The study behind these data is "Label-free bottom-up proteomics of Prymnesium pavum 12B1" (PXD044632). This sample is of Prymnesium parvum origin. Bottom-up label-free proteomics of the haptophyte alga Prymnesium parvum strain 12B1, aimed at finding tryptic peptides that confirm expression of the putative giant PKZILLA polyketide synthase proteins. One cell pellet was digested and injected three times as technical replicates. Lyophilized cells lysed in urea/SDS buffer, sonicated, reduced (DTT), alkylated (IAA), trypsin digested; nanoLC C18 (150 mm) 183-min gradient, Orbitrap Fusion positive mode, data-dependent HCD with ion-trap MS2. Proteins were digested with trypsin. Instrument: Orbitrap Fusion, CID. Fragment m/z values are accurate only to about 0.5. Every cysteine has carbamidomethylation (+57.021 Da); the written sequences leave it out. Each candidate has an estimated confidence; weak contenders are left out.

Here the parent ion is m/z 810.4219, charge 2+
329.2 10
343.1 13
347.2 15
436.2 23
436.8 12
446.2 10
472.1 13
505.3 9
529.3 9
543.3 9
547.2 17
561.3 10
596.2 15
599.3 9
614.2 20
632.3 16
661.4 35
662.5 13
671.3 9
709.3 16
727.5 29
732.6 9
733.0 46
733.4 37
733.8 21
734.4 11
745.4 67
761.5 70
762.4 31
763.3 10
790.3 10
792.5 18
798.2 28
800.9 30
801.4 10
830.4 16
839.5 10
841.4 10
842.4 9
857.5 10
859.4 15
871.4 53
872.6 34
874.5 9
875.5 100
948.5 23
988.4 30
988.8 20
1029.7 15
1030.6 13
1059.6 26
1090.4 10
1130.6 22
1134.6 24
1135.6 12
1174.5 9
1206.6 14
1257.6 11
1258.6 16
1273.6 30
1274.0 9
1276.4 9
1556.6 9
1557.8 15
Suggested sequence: STVAMAALNPFAVEAK - 0.90
PTMs: none | Monoisotopic mass: 1618.8389 Da | Intensity explained: 40% | Bond coverage: 7 of 15 | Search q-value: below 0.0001 | Protein match: Large ribosomal subunit protein uL4 C-terminal domain-containing protein (AB1Y20_014226, A0AB34IED7) | Organism: Prymnesium parvum | Precursor neutral mass: 1618.829 Da
What each peak is: y3 (347.2) | y4 (446.2) | b6-H2O (543.3) | b6 (561.3) | b7-H2O (614.2) | b7 (632.3) | b8 (745.4) | y7 (761.5) | y7 iso1 (762.4) | parent-H2O++ (801.4) | b9-H2O (841.4) | y8-H2O (857.5) | b9 (859.4) | y8 (875.5) | y9 (988.4) | y10 (1059.6) | y11 (1130.6) | b12 (1174.5) | b13 (1273.6)